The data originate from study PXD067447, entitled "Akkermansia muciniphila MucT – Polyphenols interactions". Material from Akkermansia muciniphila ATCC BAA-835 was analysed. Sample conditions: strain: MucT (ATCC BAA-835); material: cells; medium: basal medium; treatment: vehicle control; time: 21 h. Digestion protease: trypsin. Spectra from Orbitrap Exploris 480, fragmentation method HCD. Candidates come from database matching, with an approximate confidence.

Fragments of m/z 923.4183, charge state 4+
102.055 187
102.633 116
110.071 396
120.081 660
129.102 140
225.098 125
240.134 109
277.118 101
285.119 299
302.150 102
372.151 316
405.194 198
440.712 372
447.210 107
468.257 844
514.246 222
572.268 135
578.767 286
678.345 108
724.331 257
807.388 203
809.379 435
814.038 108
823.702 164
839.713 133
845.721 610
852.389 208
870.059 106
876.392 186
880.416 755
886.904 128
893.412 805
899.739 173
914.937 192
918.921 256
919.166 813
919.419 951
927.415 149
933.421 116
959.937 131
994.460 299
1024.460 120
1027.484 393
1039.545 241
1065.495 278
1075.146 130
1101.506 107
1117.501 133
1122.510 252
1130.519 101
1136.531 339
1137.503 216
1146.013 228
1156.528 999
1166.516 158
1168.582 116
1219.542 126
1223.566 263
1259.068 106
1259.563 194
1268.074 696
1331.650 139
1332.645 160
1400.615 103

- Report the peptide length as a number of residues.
  It has 33 residues.

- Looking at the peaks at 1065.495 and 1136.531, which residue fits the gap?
  Between the peaks lies a gap of 71.036, matching alanine (A), for which the residue mass is 71.037.

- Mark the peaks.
  285.119 y2 +HE | 372.151 y3 +S | 572.268 y5 +SI | 893.412 y8 +PSH | 447.210 y8 2+ | 994.460 y9 +T | 1065.495 y10 +A | 1136.531 y11 +A | 1223.566 y12 +S | 724.331 y14 2+ +SH | 959.937 y18 2+ | 1024.460 y19 2+ +E | 1117.501 y20 2+ +W | 1146.013 y21 2+ +G | 1219.542 y22 2+ +F | 1268.074 y23 2+ +P | 845.721 y23 3+ | 1075.146 y29 3+ | 468.257 b4 | 809.379 b7 +PED | 405.194 b7 2+ | 880.416 b8 +A | 440.712 b8 2+ | 1027.484 b9 +F | 514.246 b9 2+ | 1156.528 b10 +E | 578.767 b10 2+ | 886.904 b15 2+ | 1122.510 b19 2+ | 899.739 b24 3+ | 933.421 b25 3+ +T | 1137.503 y21-NH3 2+ | 1259.068 y23-H2O 2+ | 1259.563 y23-NH3 2+ | 918.921 prec-H2O 4+ | 919.166 prec-NH3 4+ | 225.098 int(SH) | 277.118 int(FE) | 302.150 int(PFG) | 102.055 Imm-E | 110.071 Imm-H | 120.081 Imm-F | 919.419 prec-NH3 4+ isotope

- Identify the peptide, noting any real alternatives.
  RPVDPEDAFEPFGWEKNNDSHSAATPSHSISHE
ID confidence: confident, 99%
Apparently also in the isolation window: GSLEKYEPYGDYVVVK/2 at m/z 923.47, with 678.345 b6 | 807.388 b7 | 1039.545 y9 | 1168.582 y10 | 1331.650 y11